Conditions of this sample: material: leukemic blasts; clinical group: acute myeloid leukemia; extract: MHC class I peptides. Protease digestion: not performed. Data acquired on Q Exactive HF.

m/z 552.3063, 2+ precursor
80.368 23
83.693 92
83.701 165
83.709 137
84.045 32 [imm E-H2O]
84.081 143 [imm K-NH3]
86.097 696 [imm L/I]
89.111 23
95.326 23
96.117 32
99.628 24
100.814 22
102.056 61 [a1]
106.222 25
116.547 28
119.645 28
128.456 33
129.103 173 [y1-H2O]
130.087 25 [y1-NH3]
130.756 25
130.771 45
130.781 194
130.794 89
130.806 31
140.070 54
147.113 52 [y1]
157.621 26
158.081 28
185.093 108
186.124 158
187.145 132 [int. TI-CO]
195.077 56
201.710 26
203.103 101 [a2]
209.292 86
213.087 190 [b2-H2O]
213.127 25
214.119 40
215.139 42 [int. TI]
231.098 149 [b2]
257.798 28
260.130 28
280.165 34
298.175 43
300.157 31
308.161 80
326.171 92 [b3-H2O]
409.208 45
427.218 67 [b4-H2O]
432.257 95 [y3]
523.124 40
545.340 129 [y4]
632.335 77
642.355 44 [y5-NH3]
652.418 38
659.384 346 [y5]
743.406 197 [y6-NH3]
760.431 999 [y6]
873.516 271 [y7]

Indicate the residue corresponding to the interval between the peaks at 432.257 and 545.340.
The difference is 113.083, which corresponds to leucine or isoleucine (L/I), residue mass 113.084.

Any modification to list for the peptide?
None to report.

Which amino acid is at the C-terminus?
Residue: lysine (K).

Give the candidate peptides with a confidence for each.
ETITNIREK
Probability: 0.99

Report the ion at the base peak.
That's y6 at m/z 760.431, in other words the last 6 residues (TNIREK), charge 1+.

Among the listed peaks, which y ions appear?
y1, y3, y4, y5, y6 and y7.

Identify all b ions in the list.
b2.